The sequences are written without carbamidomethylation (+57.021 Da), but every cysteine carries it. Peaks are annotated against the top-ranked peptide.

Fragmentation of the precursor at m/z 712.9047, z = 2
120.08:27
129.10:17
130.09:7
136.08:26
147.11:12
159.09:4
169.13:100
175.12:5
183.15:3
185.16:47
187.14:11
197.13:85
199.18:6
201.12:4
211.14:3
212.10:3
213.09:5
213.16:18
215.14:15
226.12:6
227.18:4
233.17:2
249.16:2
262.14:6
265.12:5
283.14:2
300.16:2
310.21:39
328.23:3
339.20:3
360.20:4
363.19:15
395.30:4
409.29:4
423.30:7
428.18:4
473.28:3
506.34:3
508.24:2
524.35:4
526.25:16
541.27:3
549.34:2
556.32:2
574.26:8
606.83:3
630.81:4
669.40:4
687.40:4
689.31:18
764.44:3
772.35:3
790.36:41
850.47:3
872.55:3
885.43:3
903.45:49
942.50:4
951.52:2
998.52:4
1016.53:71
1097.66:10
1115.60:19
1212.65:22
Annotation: y(1)-H2O at 129.10 | y(1)-NH3 at 130.09 | immonium Y at 136.08 | y(1) at 147.11 | internal PV-CO at 169.13 | internal LP-CO at 183.15 | a(2) at 185.16 | internal IT-CO at 187.14 | internal PV at 197.13 | internal II-CO at 199.18 | internal LP at 211.14 | b(2) at 213.16 | internal IT at 215.14 | internal II at 227.18 | y(2) at 262.14 | internal TY at 265.12 | b(3) at 310.21 | y(3) at 363.19 | b(4) at 409.29 | internal LPVI at 423.30 | internal TYY at 428.18 | y(4)-H2O at 508.24 | internal PVIIT at 524.35 | y(4) at 526.25 | internal ITYY at 541.27 | y(10)++ at 606.83 | internal PVIITY at 687.40 | y(5) at 689.31 | y(6)-H2O at 772.35 | y(6) at 790.36 | y(7)-H2O at 885.43 | y(7) at 903.45 | y(8)-H2O at 998.52 | y(8) at 1016.53 | y(9) at 1115.60 | y(10) at 1212.65
Assignment: VLPVIITYYTDK
Confidence: 99%
Modifications: none; Calculated monoisotopic mass: 1423.7963 Da; Precursor error: -1.0 ppm; Matched intensity: 84%; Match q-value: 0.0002; Stretches of unproven order: V1-L2

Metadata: Enzyme: trypsin. Fragmentation was carried out by HCD, with Q Exactive HF as the instrument.